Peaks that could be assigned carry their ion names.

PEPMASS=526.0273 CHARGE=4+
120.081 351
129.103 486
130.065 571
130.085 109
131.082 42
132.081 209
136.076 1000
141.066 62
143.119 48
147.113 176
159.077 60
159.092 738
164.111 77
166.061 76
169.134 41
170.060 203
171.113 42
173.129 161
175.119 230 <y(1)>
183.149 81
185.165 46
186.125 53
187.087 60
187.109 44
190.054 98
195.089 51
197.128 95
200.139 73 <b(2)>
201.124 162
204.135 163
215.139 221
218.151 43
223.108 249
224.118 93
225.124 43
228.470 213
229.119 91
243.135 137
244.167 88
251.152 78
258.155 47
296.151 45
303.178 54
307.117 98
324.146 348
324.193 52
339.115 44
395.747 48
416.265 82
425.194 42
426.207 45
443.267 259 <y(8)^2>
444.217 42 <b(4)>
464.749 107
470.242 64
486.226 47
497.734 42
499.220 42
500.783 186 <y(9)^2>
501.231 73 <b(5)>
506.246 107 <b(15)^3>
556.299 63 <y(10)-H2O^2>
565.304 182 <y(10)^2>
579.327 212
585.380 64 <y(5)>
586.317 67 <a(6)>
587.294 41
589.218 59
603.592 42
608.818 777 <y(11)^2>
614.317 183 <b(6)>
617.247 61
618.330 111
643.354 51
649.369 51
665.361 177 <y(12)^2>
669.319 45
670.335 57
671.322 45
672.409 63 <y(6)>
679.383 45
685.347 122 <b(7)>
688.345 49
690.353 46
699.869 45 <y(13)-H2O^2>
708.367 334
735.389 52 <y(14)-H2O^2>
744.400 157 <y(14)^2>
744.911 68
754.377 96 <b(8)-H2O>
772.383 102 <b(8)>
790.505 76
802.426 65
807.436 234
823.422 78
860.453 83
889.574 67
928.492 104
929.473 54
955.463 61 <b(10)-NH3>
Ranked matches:
* KADEGLASLSEDGRSPISIR (prob. 0.99)
Modified residues: none; Matched intensity: 24%; Bond coverage: 13 of 19; Protein match: Gamma-secretase subunit APH-1A (APH1A, Q96BI3); Protein positions: 96-115; Species: Homo sapiens; Neutral mass: 2100.080 Da

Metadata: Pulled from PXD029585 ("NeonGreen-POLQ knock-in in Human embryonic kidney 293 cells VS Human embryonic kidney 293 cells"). The sample originates from Homo sapiens. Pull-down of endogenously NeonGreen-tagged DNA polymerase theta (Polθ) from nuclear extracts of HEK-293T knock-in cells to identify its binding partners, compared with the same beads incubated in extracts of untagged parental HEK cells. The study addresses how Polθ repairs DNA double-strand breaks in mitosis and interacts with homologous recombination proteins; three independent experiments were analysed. Recorded for this sample: strain: HEK-293T; material: nuclear extract; extract: mNeonGreen-Trap immunoprecipitation. Proteolytic enzyme: trypsin. Peptides were fragmented with HCD and the spectra were recorded on Orbitrap Exploris 480.